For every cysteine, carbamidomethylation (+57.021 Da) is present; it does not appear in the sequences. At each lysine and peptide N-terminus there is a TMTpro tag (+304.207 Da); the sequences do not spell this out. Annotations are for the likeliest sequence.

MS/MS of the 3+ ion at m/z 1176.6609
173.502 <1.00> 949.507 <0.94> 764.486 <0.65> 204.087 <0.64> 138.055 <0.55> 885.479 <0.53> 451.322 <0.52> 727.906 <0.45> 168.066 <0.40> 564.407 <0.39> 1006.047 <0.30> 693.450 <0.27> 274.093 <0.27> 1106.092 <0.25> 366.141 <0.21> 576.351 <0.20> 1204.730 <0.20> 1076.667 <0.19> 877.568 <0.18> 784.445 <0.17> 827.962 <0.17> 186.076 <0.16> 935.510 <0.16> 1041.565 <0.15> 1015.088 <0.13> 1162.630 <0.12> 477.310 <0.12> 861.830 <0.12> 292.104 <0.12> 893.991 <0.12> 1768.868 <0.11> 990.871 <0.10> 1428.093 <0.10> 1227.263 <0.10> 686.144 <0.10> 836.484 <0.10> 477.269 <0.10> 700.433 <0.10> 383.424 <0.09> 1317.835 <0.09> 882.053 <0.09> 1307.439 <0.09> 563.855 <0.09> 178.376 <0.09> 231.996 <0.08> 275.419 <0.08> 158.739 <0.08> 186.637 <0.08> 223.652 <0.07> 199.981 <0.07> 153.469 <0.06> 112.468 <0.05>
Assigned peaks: 451.322 -> y1 +K; 564.407 -> y2 +L; 693.450 -> y3 +E; 764.486 -> y4 +A; 877.568 -> y5 +I; 1076.667 -> y7 +AQ; 1204.730 -> y8 +Q; 576.351 -> b5^2+; 727.906 -> b8^2+ +STD; 784.445 -> b9^2+ +L; 827.962 -> b10^2+ +S; 885.479 -> b11^2+ +D; 949.507 -> b12^2+ +Q; 1006.047 -> b13^2+ +I; 1041.565 -> b14^2+ +A; 1106.092 -> b15^2+ +E; 1162.630 -> b16^2+ +L
Possible peptides:
1. KLEGDSTDLSDQIAELQAQIAELK - 0.99
Chemical formula: C135[13C]21H262N32[15N]6O52
Monoisotopic mass: 3526.9552 Da
Precursor error: +1.6 ppm
Explained intensity: 49%
Cleavages seen: 16 of 23
Source protein: Myosin-9 (Myh9, Q8VDD5)
Position in protein: 1052-1075
Protein's organism: Mus musculus

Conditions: Sample organism: Mus musculus. Cleavage enzyme: trypsin. Peptides were fragmented with HCD and the spectra were recorded on Orbitrap Fusion.